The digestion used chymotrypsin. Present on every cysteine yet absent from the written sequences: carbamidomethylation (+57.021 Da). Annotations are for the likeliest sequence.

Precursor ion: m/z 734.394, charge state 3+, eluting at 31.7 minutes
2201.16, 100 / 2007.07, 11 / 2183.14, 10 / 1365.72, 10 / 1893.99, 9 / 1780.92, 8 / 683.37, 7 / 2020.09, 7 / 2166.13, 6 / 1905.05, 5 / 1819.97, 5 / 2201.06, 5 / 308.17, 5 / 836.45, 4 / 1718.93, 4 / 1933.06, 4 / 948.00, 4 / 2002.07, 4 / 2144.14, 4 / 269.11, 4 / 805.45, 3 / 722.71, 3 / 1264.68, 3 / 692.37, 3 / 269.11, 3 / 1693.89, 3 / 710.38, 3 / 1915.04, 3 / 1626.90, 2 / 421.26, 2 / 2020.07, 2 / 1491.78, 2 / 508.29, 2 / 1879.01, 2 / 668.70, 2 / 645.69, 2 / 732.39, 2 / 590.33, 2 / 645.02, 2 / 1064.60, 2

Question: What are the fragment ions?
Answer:
- precursor, 2201.16
- y19, 2007.07
- b14, 1365.72
- y18, 1893.99
- y17, 1780.92
- b14²⁺, 683.37
- b20, 2020.09
- a19, 1905.05
- b18, 1819.97
- b3, 308.17
- y7, 836.45
- b17, 1718.93
- b19, 1933.06
- b20-H2O, 2002.07
- y20, 2144.14
- y2, 269.11
- b8-H2O, 805.45
- b7-H2O, 692.37
- y16, 1693.89
- b7, 710.38
- b19-H2O, 1915.04
- b4, 421.26
- y14, 1491.78
- b5, 508.29
- b12²⁺, 590.33

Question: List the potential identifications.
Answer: GHIISTTIGGKNGEPKQTISY
Confidence: firm, 99%

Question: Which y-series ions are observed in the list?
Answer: y2, y7, y14, y16, y17, y18, y19 and y20.

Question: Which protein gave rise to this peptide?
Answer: Shaggy-related protein kinase zeta (ASK6, Q39010), residues 52 to 72; the same sequence is also encoded elsewhere (other genes: 8).